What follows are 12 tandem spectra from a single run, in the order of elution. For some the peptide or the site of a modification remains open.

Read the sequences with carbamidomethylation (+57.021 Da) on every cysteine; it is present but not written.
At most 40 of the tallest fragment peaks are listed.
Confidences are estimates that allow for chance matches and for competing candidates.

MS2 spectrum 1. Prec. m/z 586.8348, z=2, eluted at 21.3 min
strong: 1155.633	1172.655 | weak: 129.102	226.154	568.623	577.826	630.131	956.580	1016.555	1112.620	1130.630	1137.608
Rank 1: none found

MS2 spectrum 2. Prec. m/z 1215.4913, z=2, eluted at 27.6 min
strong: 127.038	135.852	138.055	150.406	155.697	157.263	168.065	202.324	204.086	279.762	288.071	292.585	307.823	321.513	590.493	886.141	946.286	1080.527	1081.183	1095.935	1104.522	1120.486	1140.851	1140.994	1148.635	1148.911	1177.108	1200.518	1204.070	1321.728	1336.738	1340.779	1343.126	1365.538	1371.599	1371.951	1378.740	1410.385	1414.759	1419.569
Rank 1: no peptide assigned

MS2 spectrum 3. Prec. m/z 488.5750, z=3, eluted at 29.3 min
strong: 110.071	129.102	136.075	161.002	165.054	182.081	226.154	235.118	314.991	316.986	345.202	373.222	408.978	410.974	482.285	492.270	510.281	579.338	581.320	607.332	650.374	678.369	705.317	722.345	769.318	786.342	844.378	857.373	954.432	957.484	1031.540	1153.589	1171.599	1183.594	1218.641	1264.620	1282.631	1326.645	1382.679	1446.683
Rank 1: no confident match

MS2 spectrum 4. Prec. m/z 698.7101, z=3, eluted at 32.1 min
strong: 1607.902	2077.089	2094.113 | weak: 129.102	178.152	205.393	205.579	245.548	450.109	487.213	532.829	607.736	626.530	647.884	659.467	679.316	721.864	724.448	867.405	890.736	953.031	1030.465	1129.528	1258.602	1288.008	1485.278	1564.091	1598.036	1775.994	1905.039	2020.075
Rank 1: not identified

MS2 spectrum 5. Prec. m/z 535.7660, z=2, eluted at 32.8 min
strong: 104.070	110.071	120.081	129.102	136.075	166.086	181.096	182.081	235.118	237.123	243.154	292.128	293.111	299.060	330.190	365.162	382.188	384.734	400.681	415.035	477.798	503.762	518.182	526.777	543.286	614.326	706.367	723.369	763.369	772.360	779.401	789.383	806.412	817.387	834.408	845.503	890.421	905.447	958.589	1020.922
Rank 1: no reliable match

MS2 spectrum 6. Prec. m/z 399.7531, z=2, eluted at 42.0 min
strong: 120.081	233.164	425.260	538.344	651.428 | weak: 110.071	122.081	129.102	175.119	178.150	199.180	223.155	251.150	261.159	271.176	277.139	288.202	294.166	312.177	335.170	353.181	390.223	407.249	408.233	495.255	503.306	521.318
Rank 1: unknown

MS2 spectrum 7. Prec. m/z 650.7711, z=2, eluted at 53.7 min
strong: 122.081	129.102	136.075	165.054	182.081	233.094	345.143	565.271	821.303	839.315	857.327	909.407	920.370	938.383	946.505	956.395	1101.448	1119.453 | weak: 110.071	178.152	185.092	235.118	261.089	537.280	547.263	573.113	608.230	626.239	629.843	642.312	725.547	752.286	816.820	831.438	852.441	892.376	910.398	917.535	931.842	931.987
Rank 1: EMMPHSGSVYY - 0.98
Mass error: +1.0 ppm
Share of listed intensity explained: 68%
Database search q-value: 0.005
Assigned peaks: 110.071 [Imm-H], 136.075 [Imm-Y], 182.081 [y(1)], 233.094 [a(2)], 235.118 [internal-PH], 261.089 [b(2)], 345.143 [y(2)], 565.271 [internal-PHSGSV], 608.230 [b(5)-H2O], 626.239 [b(5)], 752.286 [b(7)-H2O], 839.315 [b(8)-H2O], 857.327 [b(8)], 909.407 [y(8)], 938.383 [b(9)-H2O], 956.395 [b(9)], 1101.448 [b(10)-H2O], 1119.453 [b(10)]

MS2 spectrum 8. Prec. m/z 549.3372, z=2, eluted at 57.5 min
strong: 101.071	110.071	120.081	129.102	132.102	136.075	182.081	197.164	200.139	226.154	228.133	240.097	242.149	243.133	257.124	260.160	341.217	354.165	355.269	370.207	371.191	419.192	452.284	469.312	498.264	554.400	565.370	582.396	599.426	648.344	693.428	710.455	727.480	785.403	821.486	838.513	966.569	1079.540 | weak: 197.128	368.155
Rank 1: KLLNIQQQL - 0.80; else KINLLQQQI - 0.15
Assigned peaks under the best match: 101.071 [Imm-Q], 132.102 [y(1)], 200.139 [internal-LN-CO], 226.154 [b(4)-H2O^2], 228.133 [internal-LN], 242.149 [y(2)-H2O], 243.133 [y(2)-NH3], 257.124 [internal-QQ], 260.160 [y(2)], 341.217 [internal-LLN], 355.269 [b(3)], 370.207 [y(3)-H2O], 371.191 [y(3)-NH3], 452.284 [b(4)-NH3], 469.312 [b(4)], 498.264 [y(4)-H2O], 554.400 [a(5)], 565.370 [b(5)-NH3], 582.396 [b(5)], 693.428 [b(6)-NH3], 710.455 [b(6)], 821.486 [b(7)-NH3], 838.513 [b(7)], 966.569 [b(8)]

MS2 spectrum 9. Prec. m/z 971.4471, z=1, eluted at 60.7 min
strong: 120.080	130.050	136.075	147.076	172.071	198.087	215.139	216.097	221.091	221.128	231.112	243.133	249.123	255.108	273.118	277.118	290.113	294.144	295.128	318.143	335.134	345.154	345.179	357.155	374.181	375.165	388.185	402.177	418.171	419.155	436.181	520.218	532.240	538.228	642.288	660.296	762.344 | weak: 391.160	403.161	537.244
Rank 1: ELYGNTFQ - 0.80
Assigned peaks: 120.080 [Imm-F], 136.075 [Imm-Y], 147.076 [y(1)], 215.139 [a(2)], 243.133 [b(2)], 255.108 [internal-GNT-H2O], 273.118 [internal-GNT], 294.144 [y(2)], 335.134 [internal-YGN], 436.181 [internal-YGNT], 660.296 [b(6)-H2O]

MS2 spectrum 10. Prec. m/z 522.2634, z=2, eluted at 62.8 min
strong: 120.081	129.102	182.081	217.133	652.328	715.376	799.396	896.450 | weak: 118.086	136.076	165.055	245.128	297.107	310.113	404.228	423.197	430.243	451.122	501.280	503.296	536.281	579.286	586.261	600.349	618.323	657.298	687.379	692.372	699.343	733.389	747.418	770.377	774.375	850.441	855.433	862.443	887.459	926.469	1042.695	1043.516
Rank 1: unknown
Seems to contain ions of: GVIDGHIYAV, 2+, precursor 522.28. Ions: 118.086 [y(1)], 579.286 [b(6)], 692.372 [b(7)], 774.375 [y(7)], 855.433 [b(8)], 887.459 [y(8)], 926.469 [b(9)]

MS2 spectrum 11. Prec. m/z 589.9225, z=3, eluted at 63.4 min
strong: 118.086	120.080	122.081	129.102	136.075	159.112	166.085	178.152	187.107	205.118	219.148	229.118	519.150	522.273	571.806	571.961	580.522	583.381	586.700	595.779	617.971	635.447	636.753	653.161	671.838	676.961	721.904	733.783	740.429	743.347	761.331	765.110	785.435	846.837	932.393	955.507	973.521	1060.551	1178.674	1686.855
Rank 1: not identified

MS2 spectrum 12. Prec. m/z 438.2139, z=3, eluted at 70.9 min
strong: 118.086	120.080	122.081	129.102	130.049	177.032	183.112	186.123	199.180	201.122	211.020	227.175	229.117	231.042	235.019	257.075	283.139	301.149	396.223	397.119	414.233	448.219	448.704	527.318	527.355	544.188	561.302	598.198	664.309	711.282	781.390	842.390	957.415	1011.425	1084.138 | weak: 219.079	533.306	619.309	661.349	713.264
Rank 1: not identified

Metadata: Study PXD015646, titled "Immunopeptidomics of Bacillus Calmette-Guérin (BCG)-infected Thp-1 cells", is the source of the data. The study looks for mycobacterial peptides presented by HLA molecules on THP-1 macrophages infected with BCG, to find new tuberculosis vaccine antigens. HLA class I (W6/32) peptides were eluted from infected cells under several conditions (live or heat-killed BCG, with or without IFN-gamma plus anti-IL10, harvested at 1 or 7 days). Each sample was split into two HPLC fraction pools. Recorded for this sample: organism: Homo sapiens infected with Mycobacterium bovis BCG; strain: THP-1; material: macrophage-like cells (PMA-differentiated); treatment: infection with BCG-GFP; extract: HLA class I-bound peptides (W6/32 immunoprecipitation); fraction: pooled odd HPLC fractions. Enzyme field: none; sample not digested. The spectra were recorded on Orbitrap Fusion Lumos.